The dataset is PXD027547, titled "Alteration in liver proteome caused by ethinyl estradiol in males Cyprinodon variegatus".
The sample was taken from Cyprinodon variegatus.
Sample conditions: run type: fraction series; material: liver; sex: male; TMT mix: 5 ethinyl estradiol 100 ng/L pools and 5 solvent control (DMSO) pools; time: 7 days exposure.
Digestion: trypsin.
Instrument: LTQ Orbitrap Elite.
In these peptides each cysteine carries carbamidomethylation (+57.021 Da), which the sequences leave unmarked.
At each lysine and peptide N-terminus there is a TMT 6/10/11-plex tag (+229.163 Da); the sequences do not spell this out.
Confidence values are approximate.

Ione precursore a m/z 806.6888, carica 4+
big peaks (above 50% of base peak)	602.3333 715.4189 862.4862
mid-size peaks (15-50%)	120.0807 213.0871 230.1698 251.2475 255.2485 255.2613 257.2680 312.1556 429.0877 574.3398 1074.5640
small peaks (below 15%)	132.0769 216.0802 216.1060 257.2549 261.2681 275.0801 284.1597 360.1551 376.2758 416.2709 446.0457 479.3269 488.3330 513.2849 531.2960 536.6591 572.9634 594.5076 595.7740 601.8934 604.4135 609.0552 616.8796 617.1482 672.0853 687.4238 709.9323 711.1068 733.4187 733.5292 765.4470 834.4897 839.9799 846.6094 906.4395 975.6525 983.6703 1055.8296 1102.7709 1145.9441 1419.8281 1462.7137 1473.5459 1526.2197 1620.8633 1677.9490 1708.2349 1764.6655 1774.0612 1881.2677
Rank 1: DVSALFPDVVNCMQTDNLELKK (confident)
Molecular formula: C133[13C]12H238N31[15N]3O43S2
Theoretical neutral mass: 3222.7237 Da
Precursor error: +0.7 ppm
Measured neutral mass: 3222.726 Da
Matched peaks:
mz,ion
120.08,Imm-F
213.09,internal PD
230.17,intact tag
275.08,internal NC
312.16,internal PDV
360.16,internal FPD
376.28,y1
416.27,a2
479.33,y4-H2O^2
488.33,y4^2
513.28,b3-H2O
531.30,b3
574.34,a4
601.89,y6^2
602.33,b4
687.42,a5
709.93,y8^2
715.42,b5
733.53,y2
765.45,y9-NH3^2
834.49,a6
846.61,y3
862.49,b6
975.65,y4
1074.56,b8
1677.95,y10